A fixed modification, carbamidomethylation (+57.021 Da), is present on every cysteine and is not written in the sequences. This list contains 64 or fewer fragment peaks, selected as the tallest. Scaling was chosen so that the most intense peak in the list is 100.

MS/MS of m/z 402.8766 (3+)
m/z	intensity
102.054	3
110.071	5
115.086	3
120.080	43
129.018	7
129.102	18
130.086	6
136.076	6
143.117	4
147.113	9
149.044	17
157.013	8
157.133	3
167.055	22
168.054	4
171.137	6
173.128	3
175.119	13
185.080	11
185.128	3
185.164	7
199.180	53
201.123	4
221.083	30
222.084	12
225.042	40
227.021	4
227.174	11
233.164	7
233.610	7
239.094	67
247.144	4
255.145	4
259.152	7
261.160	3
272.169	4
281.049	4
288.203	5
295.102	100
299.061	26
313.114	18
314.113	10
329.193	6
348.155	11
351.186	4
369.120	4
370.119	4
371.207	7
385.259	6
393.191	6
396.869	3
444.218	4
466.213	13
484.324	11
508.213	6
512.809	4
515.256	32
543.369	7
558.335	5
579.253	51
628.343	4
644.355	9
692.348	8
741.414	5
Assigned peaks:
mz,ion
175.119,y1
272.169,y2
385.259,y3
484.324,y4
644.355,y5
741.414,y6
371.207,y6²⁺
351.186,b3
466.213,b4
233.610,b4²⁺
255.145,y2-NH3
396.869,precursor-H2O³⁺
110.071,immonium H
Likeliest peptide: GRHDPCVLPR (90%)
Modified residues: only the fixed ones; Calculated mass: 1205.6088 Da; Precursor mass error: -0.7 ppm; Cleavages seen: 7 of 9; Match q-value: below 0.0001; Measured neutral mass: 1205.608 Da; Order not fixed by the main ion series: G1-H3

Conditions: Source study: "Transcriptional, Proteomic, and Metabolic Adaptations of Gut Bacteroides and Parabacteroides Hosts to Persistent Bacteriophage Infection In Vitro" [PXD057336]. The peptides result from digestion with trypsin. Fragmentation by HCD; spectra measured on Orbitrap Exploris 480.